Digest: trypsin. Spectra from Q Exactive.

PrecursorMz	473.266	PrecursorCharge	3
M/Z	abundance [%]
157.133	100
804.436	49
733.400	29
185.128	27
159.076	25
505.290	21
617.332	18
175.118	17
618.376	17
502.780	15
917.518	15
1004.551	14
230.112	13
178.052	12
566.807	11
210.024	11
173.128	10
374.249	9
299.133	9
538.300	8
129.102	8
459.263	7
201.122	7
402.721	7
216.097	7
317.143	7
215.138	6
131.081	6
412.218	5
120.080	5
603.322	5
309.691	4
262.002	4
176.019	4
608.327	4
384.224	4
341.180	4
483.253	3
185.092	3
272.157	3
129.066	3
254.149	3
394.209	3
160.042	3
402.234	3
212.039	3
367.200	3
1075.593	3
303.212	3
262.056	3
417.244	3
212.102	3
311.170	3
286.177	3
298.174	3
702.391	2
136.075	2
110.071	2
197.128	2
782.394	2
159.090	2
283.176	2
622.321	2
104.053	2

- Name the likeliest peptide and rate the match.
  {"AITGASLADIMAKR": "99%"}

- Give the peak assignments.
  y1 +R 175.118
y2 +K 303.212
y3 +A 374.249
y4 +M 505.290
y5 +I 618.376
y5++ 309.691
y6 +D 733.400
y6++ 367.200
y7 +A 804.436
y7++ 402.721
y8 +L 917.518
y8++ 459.263
y9 +S 1004.551
y9++ 502.780
y10 +A 1075.593
y10++ 538.300
y11++ +G 566.807
y12++ +T 617.332
b2 +AI 185.128
b3 +T 286.177
y7-NH3++ 394.209
y12-H2O++ 608.327
b6-H2O 483.253
b9-H2O 782.394
a2 157.133
internal-GA 129.066
internal-TG-CO 131.081
internal-TG 159.076
internal-SL-CO 173.128
internal-IT-H2O 197.128
internal-SL 201.122
internal-TGA-H2O 212.102
internal-IT 215.138
internal-GAS 216.097
internal-TGA 230.112
internal-TGAS 317.143
immonium M 104.053

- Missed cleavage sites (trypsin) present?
  Missed cleavage count: 1; located after K13.

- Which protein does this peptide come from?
  Large ribosomal subunit protein eL24 (RPL24, P83731, Homo sapiens), residues 81 to 94; the same sequence is also encoded elsewhere (other genes: 1).